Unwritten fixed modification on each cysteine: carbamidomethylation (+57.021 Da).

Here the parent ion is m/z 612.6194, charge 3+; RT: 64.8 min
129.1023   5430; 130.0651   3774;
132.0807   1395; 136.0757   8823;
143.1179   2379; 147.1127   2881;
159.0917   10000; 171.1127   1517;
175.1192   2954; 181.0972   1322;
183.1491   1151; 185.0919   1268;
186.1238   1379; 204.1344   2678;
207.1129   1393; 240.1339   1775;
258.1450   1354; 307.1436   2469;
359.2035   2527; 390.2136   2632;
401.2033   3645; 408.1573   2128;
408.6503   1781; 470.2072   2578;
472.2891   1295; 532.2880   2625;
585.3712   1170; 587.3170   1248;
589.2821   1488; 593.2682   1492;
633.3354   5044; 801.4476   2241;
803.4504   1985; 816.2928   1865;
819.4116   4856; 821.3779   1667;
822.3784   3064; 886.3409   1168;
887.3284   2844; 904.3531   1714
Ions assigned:
- y1 +K, 147.1127
- y2 +G, 204.1344
- y3 +W, 390.2136
- y5 +AA, 532.2880
- y6 +T, 633.3354
- y7 +W, 819.4116
- b8, 904.3531
- y1-H2O, 129.1023
- y2-H2O, 186.1238
- y7-H2O^2, 401.2033
- b7-NH3, 816.2928
- b7-H2O^2, 408.1573
- b7-NH3^2, 408.6503
- b8-H2O, 886.3409
- b8-NH3, 887.3284
- imm. W, 159.0917
Proposed peptides:
#1 QEHAHDDAIWTAAWGK, probability 90%
Calculated mass: 1834.8387 Da | Precursor mass error: -1.3 ppm | Share of listed intensity explained: 50% | Backbone bonds with an ion: 7 of 15 | Source protein: Superkiller complex protein 8 (skic8, A0A8C4IHG8) | Position in protein: 11-26 | Organism: Dicentrarchus labrax | Neutral mass: 1834.836 Da | Residues whose order the peaks leave open: Q1-A8

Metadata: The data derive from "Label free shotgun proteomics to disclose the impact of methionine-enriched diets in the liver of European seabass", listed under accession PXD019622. The sample under study is from Dicentrarchus labrax. Recorded for this sample: material: liver; time: 85 days of feeding. Cleavage enzyme: trypsin. The spectra were recorded on Q Exactive.